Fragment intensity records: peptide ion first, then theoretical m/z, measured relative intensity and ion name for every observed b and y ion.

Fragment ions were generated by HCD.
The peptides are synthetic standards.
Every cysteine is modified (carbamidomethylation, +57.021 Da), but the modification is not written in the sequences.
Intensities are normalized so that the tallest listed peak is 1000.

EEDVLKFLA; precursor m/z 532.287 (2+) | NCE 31
m_z 203.1390 h 318 annotation y2
m_z 259.0925 h 245 annotation b2
m_z 345.7311 h 25 annotation y6++
m_z 350.2074 h 131 annotation y3
m_z 374.1194 h 243 annotation b3
m_z 473.1878 h 117 annotation b4
m_z 478.3024 h 750 annotation y4
m_z 586.2719 h 105 annotation b5
m_z 591.3865 h 1000 annotation y5
m_z 690.4549 h 122 annotation y6
m_z 714.3668 h 127 annotation b6
m_z 805.4818 h 301 annotation y7
m_z 861.4352 h 337 annotation b7
m_z 934.5244 h 31 annotation y8
m_z 974.5193 h 52 annotation b8

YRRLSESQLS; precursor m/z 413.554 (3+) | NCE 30
m_z 106.0499 h 281 annotation y1
m_z 219.1339 h 31 annotation y2
m_z 320.1717 h 17 annotation b2
m_z 403.2194 h 109 annotation b6++
m_z 446.7354 h 272 annotation b7++
m_z 510.7647 h 1000 annotation b8++
m_z 567.3067 h 73 annotation b9++
m_z 892.4636 h 12 annotation b7
m_z 1020.5221 h 18 annotation b8

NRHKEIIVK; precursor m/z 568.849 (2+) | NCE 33
m_z 147.1128 h 1000 annotation y1
m_z 246.1812 h 573 annotation y2
m_z 268.6562 h 45 annotation b4++
m_z 271.1513 h 160 annotation b2
m_z 333.1775 h 215 annotation b5++
m_z 359.2653 h 139 annotation y3
m_z 389.7196 h 663 annotation b6++
m_z 408.2102 h 82 annotation b3
m_z 446.2616 h 860 annotation b7++
m_z 472.3493 h 87 annotation y4
m_z 495.7958 h 746 annotation b8++
m_z 536.3052 h 124 annotation b4
m_z 665.3478 h 376 annotation b5
m_z 778.4318 h 399 annotation b6
m_z 866.5458 h 63 annotation y7
m_z 891.5159 h 548 annotation b7
m_z 990.5844 h 280 annotation b8

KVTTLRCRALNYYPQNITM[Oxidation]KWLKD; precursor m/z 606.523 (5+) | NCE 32
m_z 134.0448 h 178 annotation y1
m_z 228.1707 h 30 annotation b2
m_z 262.1397 h 591 annotation y2
m_z 272.1787 h 48 annotation b5++
m_z 345.2027 h 25 annotation y5++
m_z 375.2238 h 126 annotation y3
m_z 418.7204 h 23 annotation y6++
m_z 438.5872 h 59 annotation b11+++
m_z 463.9113 h 39 annotation y11+++
m_z 469.2442 h 82 annotation y7++
m_z 492.9417 h 496 annotation b12+++
m_z 525.7863 h 33 annotation y8++
m_z 547.2961 h 491 annotation b13+++
m_z 561.3031 h 136 annotation y4
m_z 579.6470 h 199 annotation b14+++
m_z 582.8077 h 34 annotation y9++
m_z 622.3332 h 190 annotation b15+++
m_z 657.3771 h 195 annotation b11++
m_z 660.3475 h 179 annotation b16+++
m_z 689.3981 h 136 annotation y5
m_z 695.3634 h 162 annotation y11++
m_z 738.9088 h 714 annotation b12++
m_z 777.3855 h 43 annotation y18+++
m_z 820.4405 h 1000 annotation b13++
m_z 829.4193 h 46 annotation y19+++
m_z 836.4335 h 144 annotation y6
m_z 868.9669 h 92 annotation b14++
m_z 932.9962 h 248 annotation b15++
m_z 937.4811 h 307 annotation y7
m_z 990.0176 h 113 annotation b16++
m_z 1164.6082 h 29 annotation y9

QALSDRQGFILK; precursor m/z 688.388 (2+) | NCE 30
m_z 147.1128 h 1000 annotation y1
m_z 200.1030 h 280 annotation b2
m_z 260.1969 h 950 annotation y2
m_z 313.1870 h 175 annotation b3
m_z 373.2809 h 168 annotation y3
m_z 428.7172 h 49 annotation b8++
m_z 431.2689 h 55 annotation y7++
m_z 502.2514 h 309 annotation b9++
m_z 558.7935 h 333 annotation b10++
m_z 615.3355 h 171 annotation b11++
m_z 624.3589 h 149 annotation y11++
m_z 671.3471 h 135 annotation b6
m_z 856.4272 h 63 annotation b8
m_z 861.5305 h 188 annotation y7
m_z 1003.4955 h 486 annotation b9
m_z 1063.5895 h 278 annotation y9
m_z 1116.5796 h 851 annotation b10
m_z 1176.6736 h 266 annotation y10
m_z 1229.6637 h 505 annotation b11
m_z 1247.7107 h 164 annotation y11

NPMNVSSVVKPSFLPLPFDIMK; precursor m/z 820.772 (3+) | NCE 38
m_z 147.1128 h 299 annotation y1
m_z 212.1030 h 339 annotation b2
m_z 278.1533 h 291 annotation y2
m_z 343.1435 h 556 annotation b3
m_z 391.2374 h 164 annotation y3
m_z 457.1864 h 191 annotation b4
m_z 506.2643 h 150 annotation y4
m_z 556.2548 h 97 annotation b5
m_z 750.3855 h 1000 annotation y6
m_z 766.9309 h 61 annotation y13++
m_z 863.4695 h 81 annotation y7
m_z 928.4557 h 69 annotation b9
m_z 960.5223 h 647 annotation y8
m_z 1073.6063 h 95 annotation y9
m_z 1404.7595 h 190 annotation y12

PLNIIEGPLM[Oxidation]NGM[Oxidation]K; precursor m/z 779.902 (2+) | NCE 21
m_z 147.1128 h 55 annotation y1
m_z 211.1441 h 72 annotation b2
m_z 325.1870 h 358 annotation b3
m_z 438.2711 h 581 annotation b4
m_z 551.3552 h 451 annotation b5
m_z 680.3978 h 542 annotation b6
m_z 737.4192 h 68 annotation b7
m_z 822.3848 h 234 annotation y7
m_z 879.4063 h 1000 annotation y8
m_z 1008.4489 h 798 annotation y9
m_z 1121.5330 h 478 annotation y10
m_z 1234.6171 h 81 annotation y11
m_z 1348.6599 h 96 annotation y12

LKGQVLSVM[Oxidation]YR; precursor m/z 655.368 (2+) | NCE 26
m_z 175.1190 h 27 annotation y1
m_z 242.1863 h 344 annotation b2
m_z 299.2078 h 30 annotation b3
m_z 338.1823 h 15 annotation y2
m_z 427.2664 h 83 annotation b4
m_z 442.2390 h 14 annotation y7++
m_z 485.2177 h 51 annotation y3
m_z 526.3348 h 132 annotation b5
m_z 584.2861 h 78 annotation y4
m_z 598.8264 h 447 annotation y10++
m_z 639.4188 h 123 annotation b6
m_z 671.3181 h 297 annotation y5
m_z 726.4509 h 45 annotation b7
m_z 784.4022 h 454 annotation y6
m_z 825.5193 h 27 annotation b8
m_z 883.4706 h 276 annotation y7
m_z 972.5547 h 25 annotation b9
m_z 1011.5292 h 86 annotation y8
m_z 1068.5507 h 1000 annotation y9
m_z 1135.6180 h 18 annotation b10

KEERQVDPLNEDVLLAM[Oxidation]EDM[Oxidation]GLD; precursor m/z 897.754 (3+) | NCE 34
m_z 134.0448 h 108 annotation y1
m_z 247.1288 h 162 annotation y2
m_z 258.1448 h 92 annotation b2
m_z 385.7114 h 44 annotation b6++
m_z 387.1874 h 179 annotation b3
m_z 443.2249 h 445 annotation b7++
m_z 451.1857 h 97 annotation y4
m_z 491.7513 h 110 annotation b8++
m_z 548.2933 h 228 annotation b9++
m_z 605.3148 h 143 annotation b10++
m_z 669.8361 h 181 annotation b11++
m_z 727.3495 h 909 annotation b12++
m_z 770.4155 h 198 annotation b6
m_z 776.8837 h 641 annotation b13++
m_z 833.4258 h 671 annotation b14++
m_z 885.4424 h 1000 annotation b7
m_z 889.9678 h 322 annotation b15++
m_z 925.4863 h 217 annotation b16++
m_z 1063.5254 h 86 annotation b18++
m_z 1095.5793 h 126 annotation b9
m_z 1121.0388 h 79 annotation b19++

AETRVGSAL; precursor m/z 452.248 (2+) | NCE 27
m_z 132.1019 h 582 annotation y1
m_z 201.0870 h 334 annotation b2
m_z 203.1390 h 239 annotation y2
m_z 229.6215 h 1 annotation b4++
m_z 290.1711 h 22 annotation y3
m_z 302.1347 h 15 annotation b3
m_z 307.6665 h 9 annotation b6++
m_z 347.1925 h 18 annotation y4
m_z 351.1825 h 50 annotation b7++
m_z 352.2085 h 5 annotation y7++
m_z 386.7010 h 53 annotation b8++
m_z 416.7298 h 12 annotation y8++
m_z 446.2609 h 30 annotation y5
m_z 458.2358 h 106 annotation b4
m_z 557.3042 h 79 annotation b5
m_z 602.3621 h 81 annotation y6
m_z 614.3256 h 107 annotation b6
m_z 701.3577 h 416 annotation b7
m_z 703.4097 h 1000 annotation y7
m_z 772.3948 h 919 annotation b8
m_z 832.4523 h 91 annotation y8

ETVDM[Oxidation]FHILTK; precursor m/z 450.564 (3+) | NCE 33
m_z 147.1128 h 710 annotation y1
m_z 231.0975 h 62 annotation b2
m_z 248.1605 h 854 annotation y2
m_z 306.1974 h 179 annotation y5++
m_z 361.2445 h 562 annotation y3
m_z 379.7316 h 224 annotation y6++
m_z 453.2493 h 386 annotation y7++
m_z 474.3286 h 478 annotation y4
m_z 510.7628 h 1000 annotation y8++
m_z 560.2970 h 195 annotation y9++
m_z 611.3875 h 496 annotation y5
m_z 758.4559 h 455 annotation y6
m_z 905.4913 h 50 annotation y7
m_z 1020.5182 h 94 annotation y8